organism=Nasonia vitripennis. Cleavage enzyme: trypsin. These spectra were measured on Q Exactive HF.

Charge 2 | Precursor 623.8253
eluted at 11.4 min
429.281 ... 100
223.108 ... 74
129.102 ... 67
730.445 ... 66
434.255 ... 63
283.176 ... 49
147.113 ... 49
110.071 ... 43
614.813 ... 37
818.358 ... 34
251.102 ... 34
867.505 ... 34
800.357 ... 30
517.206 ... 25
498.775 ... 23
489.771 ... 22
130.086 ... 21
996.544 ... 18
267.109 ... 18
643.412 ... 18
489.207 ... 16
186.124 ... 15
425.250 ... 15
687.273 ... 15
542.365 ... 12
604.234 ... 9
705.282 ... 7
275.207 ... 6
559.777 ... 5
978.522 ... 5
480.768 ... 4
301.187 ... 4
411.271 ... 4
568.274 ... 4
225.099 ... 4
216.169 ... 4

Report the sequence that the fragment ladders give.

Taking the precursor at m/z 623.8253 with its charge of 2+, we get a neutral mass of 1245.636 Da.

y-ion ladder, read starting at the C-terminus, from H2O plus a proton (19.018):
y1 147.113: +128.095 = K
y2 275.207: +128.094 = K
y4 429.281: +154.074 = tentatively G + P, order unknown
y5 542.365: +113.084 = L/I
y6 643.412: +101.047 = T
y7 730.445: +87.033 = S
y8 867.505: +137.060 = H
y9 996.544: +129.039 = E
Last y -> MH+ (whole peptide): 250.10 = tentatively S + Y, order unknown

b ions: N-terminus first, starting mass one proton (1.007):
b2 251.102: +250.095 = tentatively S + Y, order unknown
b4 517.206: +266.104 = tentatively E + H, order unknown
b5 604.234: +87.028 = S
b6 705.282: +101.048 = T
b7 818.358: +113.076 = L/I

The steps fix {250.095}EHSTL{154.074}KK, where a mass stands for residues that they leave open. Mass does not tell L from I, so L stands for either.

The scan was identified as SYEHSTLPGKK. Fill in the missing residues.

Gap 250.095 -> SY (250.095)
Gap 154.074 -> PG (154.074)
The whole peptide comes to 1245.635 Da, against 1245.636 measured.

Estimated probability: 99%
Fragment ions: y1 (147.113); y2 (275.207); y4 (429.281); y5 (542.365); y6 (643.412); y7 (730.445); y8 (867.505); y8(2+) (434.255); y9 (996.544); y9(2+) (498.775); b2 (251.102); b4 (517.206); b5 (604.234); b6 (705.282); b7 (818.358); y1-H2O (129.102); y1-NH3 (130.086); y4-H2O (411.271); y8-H2O(2+) (425.250); y9-H2O(2+) (489.771); b6-H2O (687.273); b7-H2O (800.357); a2 (223.108); a4 (489.207); precursor-H2O(2+) (614.813); int. GK (186.124); int. HS (225.099); int. EH (267.109); int. PGK (283.176); immonium H (110.071)